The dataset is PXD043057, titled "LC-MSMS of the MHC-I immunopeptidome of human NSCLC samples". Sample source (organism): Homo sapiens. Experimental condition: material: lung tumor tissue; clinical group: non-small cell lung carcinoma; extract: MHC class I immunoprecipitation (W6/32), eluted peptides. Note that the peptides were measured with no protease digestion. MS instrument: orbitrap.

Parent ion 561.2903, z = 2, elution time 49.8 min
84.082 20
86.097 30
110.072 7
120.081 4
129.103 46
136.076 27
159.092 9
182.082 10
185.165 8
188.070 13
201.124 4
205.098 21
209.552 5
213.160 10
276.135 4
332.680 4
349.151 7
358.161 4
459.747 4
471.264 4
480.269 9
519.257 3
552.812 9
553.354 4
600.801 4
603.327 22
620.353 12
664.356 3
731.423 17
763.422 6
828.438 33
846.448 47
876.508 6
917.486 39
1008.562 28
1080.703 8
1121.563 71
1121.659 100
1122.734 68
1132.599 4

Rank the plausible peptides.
{"RYSPVKDAW": "98%"}

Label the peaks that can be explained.
84.082 -> immonium K-NH3, 136.076 -> immonium Y, 159.092 -> immonium W, 205.098 -> y1+, 276.135 -> y2+, 519.257 -> y4+, 603.327 -> b5+, 731.423 -> b6+, 828.438 -> b7-H2O+, 846.448 -> b7+, 917.486 -> b8+

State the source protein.
Kelch domain-containing protein 7B (KLHDC7B, Q96G42), residues 465 to 473.